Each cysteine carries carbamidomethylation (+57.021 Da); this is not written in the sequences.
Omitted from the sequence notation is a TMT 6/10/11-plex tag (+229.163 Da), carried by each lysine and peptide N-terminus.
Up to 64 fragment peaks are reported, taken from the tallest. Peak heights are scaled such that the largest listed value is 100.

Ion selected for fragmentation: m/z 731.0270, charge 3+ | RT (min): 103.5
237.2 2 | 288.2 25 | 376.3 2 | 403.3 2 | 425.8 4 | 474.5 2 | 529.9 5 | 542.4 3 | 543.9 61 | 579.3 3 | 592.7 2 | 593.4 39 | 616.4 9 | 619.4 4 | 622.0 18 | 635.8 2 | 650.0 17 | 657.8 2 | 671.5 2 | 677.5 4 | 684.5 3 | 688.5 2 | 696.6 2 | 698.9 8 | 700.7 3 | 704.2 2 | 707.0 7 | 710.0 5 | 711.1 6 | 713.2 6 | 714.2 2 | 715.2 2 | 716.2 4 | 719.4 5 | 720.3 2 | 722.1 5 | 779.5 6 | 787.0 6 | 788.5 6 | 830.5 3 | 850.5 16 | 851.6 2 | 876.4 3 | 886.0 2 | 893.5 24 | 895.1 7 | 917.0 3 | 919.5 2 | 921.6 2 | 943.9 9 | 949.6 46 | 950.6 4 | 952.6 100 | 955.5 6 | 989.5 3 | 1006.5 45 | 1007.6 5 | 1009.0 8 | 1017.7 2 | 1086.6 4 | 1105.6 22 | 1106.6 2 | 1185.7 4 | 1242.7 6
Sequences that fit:
#1 EAGEYAVHVLCNSEDIR (99%)
Modified residues: only the fixed ones; Molecular formula: C90[13C]4H148N25[15N]O32S; Calculated mass: 2190.0578 Da; Matched intensity: 84%; Backbone bonds with an ion: 13 of 16; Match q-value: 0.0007; Protein match: Filamin-A (FLNA, P21333); Protein positions: 639-655; Cleavage: one end was not made by the enzyme; Order not shown by the fragments: A2-E4, C11-N12
What each peak is: {"y2": 288.2, "y3": 403.3, "b8(2+)": 543.9, "b9(2+)": 593.4, "b4": 616.4, "y5": 619.4, "y10(2+)": 622.0, "b10(2+)": 650.0, "y11(2+)": 671.5, "y12(2+)": 707.0, "b5": 779.5, "b12(2+)": 787.0, "y13(2+)": 788.5, "b13(2+)": 830.5, "b6": 850.5, "b6 isotope": 851.6, "y7-NH3": 876.4, "y7": 893.5, "b14(2+)": 895.1, "y16(2+)": 917.0, "b15-H2O(2+) or b15-NH3(2+)": 943.9, "b7": 949.6, "b7 isotope": 950.6, "b15(2+)": 952.6, "y8-NH3": 989.5, "y8": 1006.5, "y8 isotope": 1007.6, "b16(2+)": 1009.0, "b8": 1086.6, "y9": 1105.6, "y9 isotope": 1106.6, "b9": 1185.7, "y10": 1242.7}

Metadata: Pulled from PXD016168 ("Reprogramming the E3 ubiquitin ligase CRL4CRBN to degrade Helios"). The sample was obtained from Homo sapiens. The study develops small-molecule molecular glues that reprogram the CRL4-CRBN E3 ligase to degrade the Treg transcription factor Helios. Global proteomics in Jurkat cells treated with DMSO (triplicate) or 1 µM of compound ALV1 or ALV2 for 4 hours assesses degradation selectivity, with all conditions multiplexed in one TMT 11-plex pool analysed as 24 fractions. The sample: run type: fraction series; strain: Jurkat; material: cells; health: T-cell acute lymphoblastic leukemia cell line; time: 4 hours; tmt channels: vehicle (DMSO) x3, ALV1 1 µM, ALV2 1 µM; fraction: 13. The enzyme used for digestion was trypsin. The fragmentation method was CID, and the measurements were made on Orbitrap Fusion Lumos. Fragment tolerance: 0.5 m/z.